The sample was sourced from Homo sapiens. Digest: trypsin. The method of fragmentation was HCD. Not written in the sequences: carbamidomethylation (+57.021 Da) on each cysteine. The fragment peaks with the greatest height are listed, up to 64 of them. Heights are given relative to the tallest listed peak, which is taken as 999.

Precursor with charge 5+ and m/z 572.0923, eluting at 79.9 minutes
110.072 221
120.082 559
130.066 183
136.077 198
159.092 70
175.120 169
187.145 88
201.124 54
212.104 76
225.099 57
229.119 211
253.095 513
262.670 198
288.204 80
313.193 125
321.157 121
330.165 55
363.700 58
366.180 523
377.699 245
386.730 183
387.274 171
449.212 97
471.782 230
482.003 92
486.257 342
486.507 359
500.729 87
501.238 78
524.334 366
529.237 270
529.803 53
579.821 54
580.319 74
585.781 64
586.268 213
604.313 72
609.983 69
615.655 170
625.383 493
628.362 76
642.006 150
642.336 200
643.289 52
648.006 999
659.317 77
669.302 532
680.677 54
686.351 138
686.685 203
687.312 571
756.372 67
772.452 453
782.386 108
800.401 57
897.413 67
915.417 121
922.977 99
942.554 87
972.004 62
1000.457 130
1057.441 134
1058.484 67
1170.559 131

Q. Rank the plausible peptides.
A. DHLYGTLDPNTREWTDGLFTHVLR
Match confidence: high

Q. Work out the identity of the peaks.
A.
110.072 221 H immonium
120.082 559 F immonium
130.066 183 unknown
136.077 198 Y immonium
159.092 70 W immonium
175.120 169 y1
187.145 88 unknown
201.124 54 LD-CO internal
212.104 76 PN internal
225.099 57 a2
229.119 211 LD internal
253.095 513 b2
262.670 198 y4^2+
288.204 80 y2
313.193 125 y5^2+
321.157 121 unknown
330.165 55 unknown
363.700 58 unknown
366.180 523 b3
377.699 245 unknown
386.730 183 y6^2+
387.274 171 y3
449.212 97 b8-H2O^2+
471.782 230 y8^2+
482.003 92 unknown
486.257 342 unknown
486.507 359 unknown
500.729 87 unknown
501.238 78 unknown
524.334 366 y4
529.237 270 unknown
529.803 53 unknown
579.821 54 y10^2+
580.319 74 y10^2+ M+1
585.781 64 unknown
586.268 213 b5
604.313 72 unknown
609.983 69 unknown
615.655 170 y15^3+
625.383 493 y5
628.362 76 unknown
642.006 150 unknown
642.336 200 unknown
643.289 52 unknown
648.006 999 y16^3+
659.317 77 a6
669.302 532 b6-H2O
680.677 54 unknown
686.351 138 y17^3+
686.685 203 y17^3+ M+1
687.312 571 b6
756.372 67 unknown
772.452 453 y6
782.386 108 b7-H2O
800.401 57 b7
897.413 67 b8-H2O
915.417 121 unknown
922.977 99 y15^2+
942.554 87 y8
972.004 62 unknown
1000.457 130 unknown
1057.441 134 unknown
1058.484 67 unknown
1170.559 131 unknown